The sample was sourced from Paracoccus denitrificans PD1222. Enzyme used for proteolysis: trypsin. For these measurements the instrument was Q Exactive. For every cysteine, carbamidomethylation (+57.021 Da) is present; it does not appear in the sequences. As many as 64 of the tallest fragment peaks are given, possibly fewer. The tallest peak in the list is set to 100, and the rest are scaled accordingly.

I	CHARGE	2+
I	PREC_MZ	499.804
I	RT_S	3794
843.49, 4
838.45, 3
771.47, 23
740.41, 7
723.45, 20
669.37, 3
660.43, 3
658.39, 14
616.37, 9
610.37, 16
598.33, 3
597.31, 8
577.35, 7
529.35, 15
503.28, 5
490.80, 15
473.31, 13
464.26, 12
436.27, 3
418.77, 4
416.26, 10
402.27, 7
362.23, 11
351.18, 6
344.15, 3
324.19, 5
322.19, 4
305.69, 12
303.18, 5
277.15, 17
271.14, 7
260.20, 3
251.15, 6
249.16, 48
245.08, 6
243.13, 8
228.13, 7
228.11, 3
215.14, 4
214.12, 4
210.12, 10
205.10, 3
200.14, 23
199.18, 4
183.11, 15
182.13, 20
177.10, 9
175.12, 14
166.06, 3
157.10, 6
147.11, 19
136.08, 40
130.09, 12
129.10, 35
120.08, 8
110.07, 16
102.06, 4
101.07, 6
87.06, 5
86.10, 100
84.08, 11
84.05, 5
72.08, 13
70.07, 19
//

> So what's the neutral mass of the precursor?
Multiplying (m/z − 1.00728) by 2 gives a neutral mass of 997.593 Da.

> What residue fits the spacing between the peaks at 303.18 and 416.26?
Measured gap 113.08 versus residue mass 113.08: a match to leucine or isoleucine (L/I).

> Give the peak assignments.
175.12 (y1 +R); 303.18 (y2 +Q); 416.26 (y3 +L); 529.35 (y4 +L); 658.39 (y5 +E); 771.47 (y6 +L); 228.13 (b2 +QV); 210.12 (b2-H2O); 324.19 (b3-NH3); 101.07 (a1); 200.14 (a2); 490.80 (prec-H2O++); 72.08 (imm. V); 84.05 (imm. E-H2O); 86.10 (imm. L/I); 102.06 (imm. E)

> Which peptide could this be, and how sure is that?
QVLELLQR
How sure: very high
Competing matches: none close
Likely co-fragmented peptide: GVNILADAVK, 2+, precursor 500.30. Ions: 147.11 (y1); 157.10 (b2); 271.14 (b3); 503.28 (y5); 616.37 (y6); 843.49 (y8)